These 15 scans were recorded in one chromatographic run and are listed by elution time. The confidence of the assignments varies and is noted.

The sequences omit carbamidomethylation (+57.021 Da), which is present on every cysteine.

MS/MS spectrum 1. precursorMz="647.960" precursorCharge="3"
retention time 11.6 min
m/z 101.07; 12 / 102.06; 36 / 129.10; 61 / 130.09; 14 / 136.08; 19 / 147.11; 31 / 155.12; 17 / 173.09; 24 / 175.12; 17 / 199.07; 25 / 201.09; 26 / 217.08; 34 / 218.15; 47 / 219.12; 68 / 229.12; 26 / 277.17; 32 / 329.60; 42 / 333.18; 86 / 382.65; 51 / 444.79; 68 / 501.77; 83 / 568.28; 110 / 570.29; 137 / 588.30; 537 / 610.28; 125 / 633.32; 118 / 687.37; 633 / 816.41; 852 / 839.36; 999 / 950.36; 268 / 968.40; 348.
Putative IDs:
1. KSEATAVEASEGGDNYDAK: 0.99
PTMs: none; Formula: C79H124N22O35
What each peak is: 102.06 is imm. E, 129.10 is y1-H2O, 130.09 is y1-NH3, 136.08 is imm. Y, 147.11 is y1, 173.09 is b3^2, 199.07 is int SE-H2O, 201.09 is int EA, 217.08 is int SE, 218.15 is y2, 229.12 is int VE, 333.18 is y3, 570.29 is b6-H2O, 588.30 is b6, 610.28 is y5, 687.37 is b7, 816.41 is b8, 839.36 is y8, 968.40 is y9

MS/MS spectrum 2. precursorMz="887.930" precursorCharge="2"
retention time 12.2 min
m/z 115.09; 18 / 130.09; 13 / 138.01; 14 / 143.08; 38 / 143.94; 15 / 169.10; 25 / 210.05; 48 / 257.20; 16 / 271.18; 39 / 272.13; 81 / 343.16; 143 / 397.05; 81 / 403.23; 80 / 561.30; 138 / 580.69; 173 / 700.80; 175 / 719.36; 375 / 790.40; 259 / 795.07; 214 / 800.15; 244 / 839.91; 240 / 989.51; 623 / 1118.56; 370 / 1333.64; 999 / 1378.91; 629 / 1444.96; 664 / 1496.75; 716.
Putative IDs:
1. AAEAVGASEGAAAGTSAAGAGK: 0.90
PTMs: none; Formula: C71H119N23O30
What each peak is: 115.09 is a2, 130.09 is y1-NH3, 143.08 is b2, 272.13 is b3, 343.16 is b4, 403.23 is y5, 561.30 is y7, 719.36 is y9, 790.40 is y10, 989.51 is y13, 1118.56 is y14, 1333.64 is y17

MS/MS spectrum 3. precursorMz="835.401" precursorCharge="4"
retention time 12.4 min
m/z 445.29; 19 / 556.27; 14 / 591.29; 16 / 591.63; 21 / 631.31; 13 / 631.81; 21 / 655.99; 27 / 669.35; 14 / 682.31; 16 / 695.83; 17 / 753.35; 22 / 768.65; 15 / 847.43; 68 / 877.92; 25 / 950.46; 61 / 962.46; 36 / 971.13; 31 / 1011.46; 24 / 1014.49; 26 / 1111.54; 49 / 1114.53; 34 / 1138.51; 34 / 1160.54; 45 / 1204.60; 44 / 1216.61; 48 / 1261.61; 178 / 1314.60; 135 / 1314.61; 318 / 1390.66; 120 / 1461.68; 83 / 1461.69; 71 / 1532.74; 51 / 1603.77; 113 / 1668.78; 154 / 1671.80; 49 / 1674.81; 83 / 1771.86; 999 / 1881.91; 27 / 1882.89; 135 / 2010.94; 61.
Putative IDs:
1. LSAASPAAGQEGAAEQQPAAAAEGGGKDSAEDKAAR: 0.90
PTMs: none; Formula: C135H220N44O55
What each peak is: 445.29 is y4, 591.29 is y19^3, 591.63 is y19^3 iso1, 631.31 is y13^2, 669.35 is b8, 695.83 is y14^2, 847.43 is y8, 877.92 is y19-NH3^2, 950.46 is y20^2, 962.46 is y9, 1014.49 is y21^2, 1111.54 is b13, 1114.53 is y23^2, 1204.60 is y12, 1261.61 is y13, 1390.66 is y14, 1461.69 is y15, 1532.74 is y16, 1603.77 is y17, 1674.81 is y18, 1771.86 is y19, 1881.91 is y20-H2O, 1882.89 is y20-NH3, 2010.94 is y21-NH3

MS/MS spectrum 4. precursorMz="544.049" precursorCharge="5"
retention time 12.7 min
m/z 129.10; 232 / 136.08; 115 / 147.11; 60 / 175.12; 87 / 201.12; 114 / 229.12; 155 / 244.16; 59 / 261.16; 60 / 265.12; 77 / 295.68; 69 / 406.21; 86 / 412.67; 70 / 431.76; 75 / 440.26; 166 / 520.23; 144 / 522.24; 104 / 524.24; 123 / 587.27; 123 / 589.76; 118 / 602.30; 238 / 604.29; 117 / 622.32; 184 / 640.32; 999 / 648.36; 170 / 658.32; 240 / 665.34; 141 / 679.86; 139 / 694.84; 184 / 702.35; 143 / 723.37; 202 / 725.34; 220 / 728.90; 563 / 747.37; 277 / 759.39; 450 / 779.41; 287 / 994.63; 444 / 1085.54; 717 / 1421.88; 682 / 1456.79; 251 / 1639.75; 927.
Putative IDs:
1. VEYTEDDPKPQIEEDCKPHCVK: 0.90
PTMs: only the fixed ones; Formula: C115H178N30O42S2
What each peak is: 129.10 is y1-H2O, 136.08 is imm. Y, 147.11 is y1, 201.12 is a2, 229.12 is b2, 406.21 is y3, 522.24 is y8^2, 640.32 is y5, 1639.75 is y13

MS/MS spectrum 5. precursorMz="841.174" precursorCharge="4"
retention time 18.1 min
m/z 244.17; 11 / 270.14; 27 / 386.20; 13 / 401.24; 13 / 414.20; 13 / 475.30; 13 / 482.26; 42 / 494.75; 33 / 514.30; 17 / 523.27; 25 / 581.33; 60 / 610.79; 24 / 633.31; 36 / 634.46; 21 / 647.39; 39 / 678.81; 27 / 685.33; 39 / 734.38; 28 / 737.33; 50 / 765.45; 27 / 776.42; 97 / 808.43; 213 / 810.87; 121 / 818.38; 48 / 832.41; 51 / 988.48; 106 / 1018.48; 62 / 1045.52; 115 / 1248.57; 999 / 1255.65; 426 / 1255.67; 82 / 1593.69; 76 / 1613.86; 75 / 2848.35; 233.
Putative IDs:
1. VSTLIGYGSPNKADSHDVHGAPLGPDETAATRK: 0.90
PTMs: none; Formula: C144H229N43O50
What each peak is: 270.14 is b3-H2O, 401.24 is b4, 475.30 is y4, 494.75 is y9^2, 523.27 is y10^2, 647.39 is y6, 776.42 is y7, 988.48 is y9, 1018.48 is b20^2, 1045.52 is y10, 1255.67 is y12, 2848.35 is y28

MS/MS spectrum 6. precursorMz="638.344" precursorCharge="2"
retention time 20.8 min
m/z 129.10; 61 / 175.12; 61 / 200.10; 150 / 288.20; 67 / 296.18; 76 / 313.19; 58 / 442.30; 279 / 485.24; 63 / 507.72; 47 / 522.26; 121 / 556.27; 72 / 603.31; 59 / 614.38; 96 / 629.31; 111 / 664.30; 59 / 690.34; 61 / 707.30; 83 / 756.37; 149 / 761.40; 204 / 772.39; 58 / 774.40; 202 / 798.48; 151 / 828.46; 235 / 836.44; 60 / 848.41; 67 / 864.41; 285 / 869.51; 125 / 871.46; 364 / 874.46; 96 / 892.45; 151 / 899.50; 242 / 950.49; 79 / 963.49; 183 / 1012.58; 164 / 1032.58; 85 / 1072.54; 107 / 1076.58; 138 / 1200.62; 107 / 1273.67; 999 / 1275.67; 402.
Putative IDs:
1. AQLAMM(+15.99)TAPVVK: 0.55
2. AQLAM(+15.99)MTAPVVK: 0.35
Positional isomers that this scan does not fully resolve.
What each peak is, assuming the first: 129.10 is y1-H2O, 200.10 is b2, 313.19 is b3, 442.30 is y4, 614.38 is y6, 828.46 is y8-CH4SO, 874.46 is y8-H2O, 892.45 is y8, 963.49 is y9, 1012.58 is y10-CH4SO, 1076.58 is y10, 1275.67 is parent

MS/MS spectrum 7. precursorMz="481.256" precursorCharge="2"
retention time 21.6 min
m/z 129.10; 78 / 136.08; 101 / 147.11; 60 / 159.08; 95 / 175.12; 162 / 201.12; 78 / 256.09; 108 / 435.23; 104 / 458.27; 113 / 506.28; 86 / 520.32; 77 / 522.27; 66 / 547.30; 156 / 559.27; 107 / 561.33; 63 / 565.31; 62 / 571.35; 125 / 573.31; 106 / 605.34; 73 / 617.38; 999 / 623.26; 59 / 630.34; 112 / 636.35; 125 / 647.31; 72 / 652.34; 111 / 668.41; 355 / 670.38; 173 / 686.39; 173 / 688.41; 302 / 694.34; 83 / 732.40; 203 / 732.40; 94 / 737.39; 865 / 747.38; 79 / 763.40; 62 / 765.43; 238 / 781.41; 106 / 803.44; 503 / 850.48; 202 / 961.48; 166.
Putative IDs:
1. GTDAPFVVR: 0.90
PTMs: none; Formula: C43H68N12O13
What each peak is: 175.12 is y1, 256.09 is b3-H2O, 520.32 is y4, 617.38 is y5, 688.41 is y6, 803.44 is y7

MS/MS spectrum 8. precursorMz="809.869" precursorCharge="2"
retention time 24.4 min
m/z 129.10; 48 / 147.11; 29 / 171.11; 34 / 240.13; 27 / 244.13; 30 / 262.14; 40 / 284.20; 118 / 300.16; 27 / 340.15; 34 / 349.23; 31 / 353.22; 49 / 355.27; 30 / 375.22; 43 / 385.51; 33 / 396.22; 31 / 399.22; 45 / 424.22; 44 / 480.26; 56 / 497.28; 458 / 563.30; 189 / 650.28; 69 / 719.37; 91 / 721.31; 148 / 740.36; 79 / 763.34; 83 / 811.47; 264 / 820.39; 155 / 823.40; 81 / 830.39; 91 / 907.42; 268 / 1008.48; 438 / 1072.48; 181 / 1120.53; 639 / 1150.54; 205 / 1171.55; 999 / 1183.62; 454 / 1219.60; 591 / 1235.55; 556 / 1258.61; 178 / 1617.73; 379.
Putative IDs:
1. (-17.03)-QDLEDKSVACDLDK: 0.90
PTMs: cyclisation to pyroglutamate on the N-terminus; Formula: C66H107N17O28S
What each peak is: 129.10 is y1-H2O, 147.11 is y1, 244.13 is y2-H2O, 262.14 is y2, 340.15 is b3, 375.22 is y3, 650.28 is y5, 721.31 is y6, 820.39 is y7, 907.42 is y8, 1150.54 is y10
Probably mixed in: VALVYGQM(+15.99)NEPPGAR (2+, m/z 809.40): 171.11 is b2, 284.20 is b3, 497.28 is y5, 740.36 is y7, 1072.48 is y10, 1235.55 is y11

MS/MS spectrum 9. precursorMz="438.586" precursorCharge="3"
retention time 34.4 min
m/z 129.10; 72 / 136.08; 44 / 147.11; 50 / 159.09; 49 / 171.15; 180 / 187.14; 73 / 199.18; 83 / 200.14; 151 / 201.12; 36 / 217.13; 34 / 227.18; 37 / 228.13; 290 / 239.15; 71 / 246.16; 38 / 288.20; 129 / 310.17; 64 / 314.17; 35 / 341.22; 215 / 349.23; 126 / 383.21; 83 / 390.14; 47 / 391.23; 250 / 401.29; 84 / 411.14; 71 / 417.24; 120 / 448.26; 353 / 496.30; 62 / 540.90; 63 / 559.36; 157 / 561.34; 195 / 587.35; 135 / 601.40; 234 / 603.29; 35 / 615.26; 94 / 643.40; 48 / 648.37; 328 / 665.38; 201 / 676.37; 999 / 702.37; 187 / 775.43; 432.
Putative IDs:
1. KALGLEDGLELR: 0.90
PTMs: none; Formula: C57H100N16O19
What each peak is: 200.14 is b2, 288.20 is y2, 417.24 is y3, 587.35 is y5, 702.37 is y6
Probably mixed in: VVDLGPFK (2+, m/z 437.76): 147.11 is y1, 314.17 is b3, 391.23 is y3, 448.26 is y4, 775.43 is y7

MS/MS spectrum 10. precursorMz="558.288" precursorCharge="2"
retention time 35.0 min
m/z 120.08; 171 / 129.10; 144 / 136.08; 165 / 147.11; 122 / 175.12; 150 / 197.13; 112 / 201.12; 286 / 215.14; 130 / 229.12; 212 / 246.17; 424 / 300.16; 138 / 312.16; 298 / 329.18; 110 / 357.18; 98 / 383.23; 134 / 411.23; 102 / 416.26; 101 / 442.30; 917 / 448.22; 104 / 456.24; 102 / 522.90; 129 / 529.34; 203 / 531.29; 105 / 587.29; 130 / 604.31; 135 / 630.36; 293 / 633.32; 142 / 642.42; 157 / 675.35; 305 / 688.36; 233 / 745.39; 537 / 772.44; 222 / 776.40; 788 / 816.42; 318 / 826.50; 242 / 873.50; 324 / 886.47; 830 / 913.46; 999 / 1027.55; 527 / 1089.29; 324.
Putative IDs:
1. DLAADVVADAR: 0.99
PTMs: none; Formula: C46H78N14O18
What each peak is: 175.12 is y1, 201.12 is a2, 229.12 is b2, 300.16 is b3, 531.29 is y5, 630.36 is y6, 745.39 is y7, 816.42 is y8

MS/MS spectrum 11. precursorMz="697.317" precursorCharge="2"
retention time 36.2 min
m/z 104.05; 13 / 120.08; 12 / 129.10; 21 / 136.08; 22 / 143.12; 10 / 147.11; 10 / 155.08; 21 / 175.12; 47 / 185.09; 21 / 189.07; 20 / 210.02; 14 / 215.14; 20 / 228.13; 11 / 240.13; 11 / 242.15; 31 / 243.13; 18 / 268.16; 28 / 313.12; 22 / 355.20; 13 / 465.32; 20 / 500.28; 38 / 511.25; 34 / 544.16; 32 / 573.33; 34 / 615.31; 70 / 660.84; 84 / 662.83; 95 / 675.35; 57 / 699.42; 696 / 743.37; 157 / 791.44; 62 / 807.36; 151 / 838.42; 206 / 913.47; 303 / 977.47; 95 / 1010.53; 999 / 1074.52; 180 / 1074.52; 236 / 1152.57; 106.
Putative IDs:
1. GMMPGIQDM(+15.99)LER: 0.90
PTMs: oxidation on M9; Formula: C56H96N16O19S3
What each peak is: 104.05 is imm. M, 175.12 is y1, 189.07 is b2, 500.28 is y4-CH4SO, 615.31 is y5-CH4SO, 743.37 is y6-CH4SO, 807.36 is y6, 913.47 is y8-CH4SO, 977.47 is y8, 1010.53 is y9-CH4SO, 1074.52 is y9

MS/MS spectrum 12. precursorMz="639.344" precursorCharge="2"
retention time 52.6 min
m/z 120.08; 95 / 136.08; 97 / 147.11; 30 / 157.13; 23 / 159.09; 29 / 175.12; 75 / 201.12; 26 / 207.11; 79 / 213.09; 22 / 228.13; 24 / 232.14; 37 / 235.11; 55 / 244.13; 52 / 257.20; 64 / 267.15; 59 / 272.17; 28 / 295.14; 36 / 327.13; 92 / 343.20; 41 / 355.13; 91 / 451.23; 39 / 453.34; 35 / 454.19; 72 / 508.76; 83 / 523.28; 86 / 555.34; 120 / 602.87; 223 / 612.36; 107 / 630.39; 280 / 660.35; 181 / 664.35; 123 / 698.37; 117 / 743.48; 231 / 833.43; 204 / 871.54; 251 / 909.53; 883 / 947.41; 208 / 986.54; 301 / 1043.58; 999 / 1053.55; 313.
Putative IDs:
1. YAGDQLTALIGR: 0.99
PTMs: none; Formula: C56H92N16O18
What each peak is: 136.08 is imm. Y, 175.12 is y1, 207.11 is a2, 232.14 is y2, 235.11 is b2, 630.39 is y6, 743.48 is y7, 871.54 is y8, 1043.58 is y10

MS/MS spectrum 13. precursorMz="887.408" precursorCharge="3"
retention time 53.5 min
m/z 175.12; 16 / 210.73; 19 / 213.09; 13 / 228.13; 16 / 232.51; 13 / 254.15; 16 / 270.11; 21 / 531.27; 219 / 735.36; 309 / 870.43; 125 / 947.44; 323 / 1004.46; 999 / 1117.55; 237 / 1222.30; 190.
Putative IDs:
1. TEEGLDPGM(+15.99)AGGVQGQIGPDGFPCVR: 0.60
What each peak is: 175.12 is y1, 213.09 is b2-H2O, 228.13 is int VQ, 270.11 is int DPG, 531.27 is y4, 735.36 is y6, 947.44 is y8, 1004.46 is y9, 1117.55 is y10

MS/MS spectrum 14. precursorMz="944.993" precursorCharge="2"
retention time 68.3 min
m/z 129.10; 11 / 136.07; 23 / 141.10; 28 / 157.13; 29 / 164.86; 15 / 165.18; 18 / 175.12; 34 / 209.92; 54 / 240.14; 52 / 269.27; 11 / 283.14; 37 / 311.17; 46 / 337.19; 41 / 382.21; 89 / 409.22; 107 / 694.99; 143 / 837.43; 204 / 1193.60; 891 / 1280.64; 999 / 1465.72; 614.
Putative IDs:
1. ALPAAGGASGVAESLVEYAR: 0.90
PTMs: none; Formula: C82H133N23O28
What each peak is: 136.07 is imm. Y, 157.13 is a2, 175.12 is y1, 240.14 is int PAA, 1280.64 is y12, 1465.72 is y15

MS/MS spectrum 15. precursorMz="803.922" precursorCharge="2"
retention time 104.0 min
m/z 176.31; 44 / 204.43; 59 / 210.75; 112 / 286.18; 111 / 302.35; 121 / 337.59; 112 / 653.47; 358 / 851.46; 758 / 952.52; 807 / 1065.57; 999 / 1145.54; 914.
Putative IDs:
1. ANDQLITPWVFFR: 0.90
PTMs: none; Formula: C77H111N19O19
What each peak is: 851.46 is y6, 952.52 is y7, 1065.57 is y8

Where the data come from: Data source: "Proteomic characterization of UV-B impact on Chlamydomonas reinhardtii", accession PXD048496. The sample was prepared from Chlamydomonas reinhardtii. Cleavage enzyme: trypsin. Measurements were performed with Q Exactive HF as the instrument.